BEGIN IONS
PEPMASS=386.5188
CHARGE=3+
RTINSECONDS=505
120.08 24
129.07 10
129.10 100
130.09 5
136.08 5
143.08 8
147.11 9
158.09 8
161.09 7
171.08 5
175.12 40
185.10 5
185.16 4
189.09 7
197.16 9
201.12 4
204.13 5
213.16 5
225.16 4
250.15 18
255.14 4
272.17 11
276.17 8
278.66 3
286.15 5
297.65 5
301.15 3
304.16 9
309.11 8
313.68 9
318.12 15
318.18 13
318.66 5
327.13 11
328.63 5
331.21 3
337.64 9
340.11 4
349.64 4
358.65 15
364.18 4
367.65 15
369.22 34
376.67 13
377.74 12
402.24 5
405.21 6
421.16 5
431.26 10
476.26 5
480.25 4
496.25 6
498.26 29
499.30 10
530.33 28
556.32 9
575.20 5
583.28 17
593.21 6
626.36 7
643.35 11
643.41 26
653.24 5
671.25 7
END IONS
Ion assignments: y1 +R at 175.12 | y2 +P at 272.17 | y4 +GF at 476.26 | y9(3+) at 301.15 | y1-17 at 158.09 | y2-17 at 255.14 | b3-17(2+) at 189.09 | imm F at 120.08
Ranking:
1. QQHGSGSGFPR	0.90
Modifications: none | Formula: C48H72N18O16 | Bonds covered: 4 of 10 | Protein: Proline rich basic protein 1 (Prob1, A0A087WR45) | Residues: 79-89 | Neutral mass: 1156.535 Da | Stretches of unproven order: H3-S7, G8-F9

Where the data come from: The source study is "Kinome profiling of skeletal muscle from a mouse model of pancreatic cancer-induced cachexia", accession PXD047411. Taxon: Mus musculus. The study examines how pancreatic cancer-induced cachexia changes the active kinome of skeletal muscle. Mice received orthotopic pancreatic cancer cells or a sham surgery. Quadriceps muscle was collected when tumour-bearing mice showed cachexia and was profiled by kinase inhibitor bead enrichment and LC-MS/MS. Proteins were cut into peptides with trypsin. Instrument = Q Exactive HF; fragmentation = HCD.